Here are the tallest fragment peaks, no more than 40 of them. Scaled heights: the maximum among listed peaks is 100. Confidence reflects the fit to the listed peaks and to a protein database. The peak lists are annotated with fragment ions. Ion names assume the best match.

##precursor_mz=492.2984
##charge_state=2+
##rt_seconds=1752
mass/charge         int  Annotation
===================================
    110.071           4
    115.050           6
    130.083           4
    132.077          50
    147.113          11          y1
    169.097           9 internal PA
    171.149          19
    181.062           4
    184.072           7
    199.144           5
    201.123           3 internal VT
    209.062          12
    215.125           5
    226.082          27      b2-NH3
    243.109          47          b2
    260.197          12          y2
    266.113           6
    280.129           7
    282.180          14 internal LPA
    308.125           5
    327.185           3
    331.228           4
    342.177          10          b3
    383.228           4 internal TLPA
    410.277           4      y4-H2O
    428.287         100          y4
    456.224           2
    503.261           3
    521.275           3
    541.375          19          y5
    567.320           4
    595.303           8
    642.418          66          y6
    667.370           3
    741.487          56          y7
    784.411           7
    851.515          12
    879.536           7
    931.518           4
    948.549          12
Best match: NQVTLPALK
Confidence in the match: 99%
Other candidates: none
Formula: C44H78N12O13 | Calculated mass: 982.5811 Da | Bond coverage: 6 of 8 | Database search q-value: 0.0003 | Measured neutral mass: 982.582 Da | Stretches of unproven order: N1-Q2, P6-A7

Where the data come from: The digesting enzyme was trypsin.